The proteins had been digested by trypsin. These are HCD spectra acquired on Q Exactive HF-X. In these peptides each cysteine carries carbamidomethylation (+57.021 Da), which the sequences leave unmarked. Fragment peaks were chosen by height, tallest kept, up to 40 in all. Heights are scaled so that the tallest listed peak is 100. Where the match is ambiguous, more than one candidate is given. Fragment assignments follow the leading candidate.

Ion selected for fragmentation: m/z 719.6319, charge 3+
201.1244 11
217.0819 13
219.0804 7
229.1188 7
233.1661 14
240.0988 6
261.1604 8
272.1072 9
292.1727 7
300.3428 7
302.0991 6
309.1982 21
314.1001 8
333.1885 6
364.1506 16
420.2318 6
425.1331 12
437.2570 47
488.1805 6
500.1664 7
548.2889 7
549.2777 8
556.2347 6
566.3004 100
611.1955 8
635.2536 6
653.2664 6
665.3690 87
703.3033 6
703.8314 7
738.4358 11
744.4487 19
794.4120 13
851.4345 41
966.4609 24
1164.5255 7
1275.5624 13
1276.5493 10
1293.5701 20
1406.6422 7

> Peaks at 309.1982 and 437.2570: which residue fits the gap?
gap=128.0588; residue=glutamine (Q); residue mass=128.0586

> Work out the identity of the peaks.
mz,ion
309.20,y2 +QR(+6.02)
437.26,y3 +Q
566.30,y4 +E
665.37,y5 +V
333.19,y5^2+
794.41,y6 +E
851.43,y7 +G
966.46,y8 +D
653.27,b6
292.17,y2-NH3
420.23,y3-NH3
548.29,y4-H2O
549.28,y4-NH3
1164.53,y10-H3PO4
1293.57,y11-H3PO4
1406.64,y12-H3PO4
703.83,y12-H3PO4^2+
272.11,b3-H2O
488.18,b5-H2O
635.25,b6-H2O
201.12,EV-CO internal
217.08,SE internal
219.08,SM internal
229.12,EV internal
233.17,FL-CO internal
261.16,FL internal
302.10,EDG internal
364.15,SEF internal

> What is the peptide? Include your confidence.
ASMSEFLES(+79.97)EDGEVEQQR(+6.02), 99%

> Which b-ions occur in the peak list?
b6.

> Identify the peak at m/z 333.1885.
Peak at m/z 333.1885, assigned y5^2+: the last 5 residues (VEQQR), charge 2+.